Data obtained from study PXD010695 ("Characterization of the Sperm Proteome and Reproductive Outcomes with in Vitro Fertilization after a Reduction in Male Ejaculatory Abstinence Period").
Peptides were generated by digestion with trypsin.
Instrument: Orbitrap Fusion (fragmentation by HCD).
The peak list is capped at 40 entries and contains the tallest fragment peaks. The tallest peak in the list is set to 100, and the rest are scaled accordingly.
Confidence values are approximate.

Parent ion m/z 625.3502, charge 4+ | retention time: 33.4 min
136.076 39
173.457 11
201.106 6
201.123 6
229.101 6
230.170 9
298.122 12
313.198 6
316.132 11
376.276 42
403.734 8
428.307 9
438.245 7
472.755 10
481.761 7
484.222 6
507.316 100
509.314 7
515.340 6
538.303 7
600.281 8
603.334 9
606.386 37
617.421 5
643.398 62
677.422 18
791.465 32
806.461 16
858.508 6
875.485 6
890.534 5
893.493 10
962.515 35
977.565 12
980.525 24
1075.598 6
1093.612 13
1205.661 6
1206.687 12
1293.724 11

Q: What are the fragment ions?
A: 376.276 is y1 +K[TMT6plex], 507.316 is y2 +M, 606.386 is y3 +V, 677.422 is y4 +A, 791.465 is y5 +N, 890.534 is y6 +V, 977.565 is y7 +S, 1205.661 is y9 +PM, 603.334 is y9(2+), 428.307 is b2 +[TMT6plex]-VV, 515.340 is b3 +S, 643.398 is b4 +Q, 806.461 is b5 +Y, 893.493 is b6 +S, 980.525 is b7 +S, 1093.612 is b8 +L, 1206.687 is b9 +L, 1293.724 is b10 +S, 875.485 is b6-H2O, 962.515 is b7-H2O, 1075.598 is b8-H2O, 201.106 is int PM-CO, 201.123 is int SL, 229.101 is int PM, 298.122 is int SPM-H2O, 316.132 is int SPM, 600.281 is int PMSVNA, 136.076 is immonium Y, 230.170 is intact tag

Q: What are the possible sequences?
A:
  [TMT6plex]-VVSQYSSLLSPMSVNAVMK[TMT6plex]	99%

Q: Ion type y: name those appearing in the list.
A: y1, y2, y3, y4, y5, y6, y7 and y9.

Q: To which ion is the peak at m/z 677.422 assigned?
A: Ion y4 is the peak at m/z 677.422: the last 4 residues (AVMK), charge 1+.

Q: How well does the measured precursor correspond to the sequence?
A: We calculate m/z 625.3495, so the error is +1.1 ppm.

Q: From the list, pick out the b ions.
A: b2, b3, b4, b5, b6, b7, b8, b9 and b10.